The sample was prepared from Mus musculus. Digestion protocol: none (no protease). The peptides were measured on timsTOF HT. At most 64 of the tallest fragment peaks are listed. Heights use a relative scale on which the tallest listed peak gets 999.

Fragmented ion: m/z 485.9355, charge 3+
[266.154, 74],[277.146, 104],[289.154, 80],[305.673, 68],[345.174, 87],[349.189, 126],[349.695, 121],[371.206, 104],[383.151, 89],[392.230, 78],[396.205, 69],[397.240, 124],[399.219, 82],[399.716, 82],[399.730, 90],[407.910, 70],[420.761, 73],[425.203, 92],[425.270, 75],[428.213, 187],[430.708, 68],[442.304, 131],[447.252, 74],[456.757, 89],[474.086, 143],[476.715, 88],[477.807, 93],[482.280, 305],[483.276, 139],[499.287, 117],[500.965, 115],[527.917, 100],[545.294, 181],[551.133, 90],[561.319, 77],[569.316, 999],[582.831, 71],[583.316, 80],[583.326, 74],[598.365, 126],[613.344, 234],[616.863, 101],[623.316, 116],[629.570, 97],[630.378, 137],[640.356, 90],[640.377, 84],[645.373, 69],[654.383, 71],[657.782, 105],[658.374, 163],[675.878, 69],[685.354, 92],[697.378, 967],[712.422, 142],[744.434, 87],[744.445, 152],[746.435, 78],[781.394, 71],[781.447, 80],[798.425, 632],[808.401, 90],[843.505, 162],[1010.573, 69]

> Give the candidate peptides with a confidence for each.
SEKTVLTGASGHLR
Chance of being right: 99%

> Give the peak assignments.
b(3) 345.174, y(7)^2+ 349.189, b(7)-H2O^2+ 371.206, y(8)^2+ 399.716, y(3) 425.270, b(4)-H2O 428.213, int(KTVL) 442.304, y(9)-H2O^2+ 447.252, y(4) 482.280, b(5) 545.294, y(5) 569.316, y(6)-NH3 623.316, a(6) 630.378, y(6) 640.356, b(6)-H2O 640.377, b(6) 658.374, y(13)-H2O^2+ 675.878, y(7) 697.378, y(8)-NH3 781.394, y(8) 798.425, y(10) 1010.573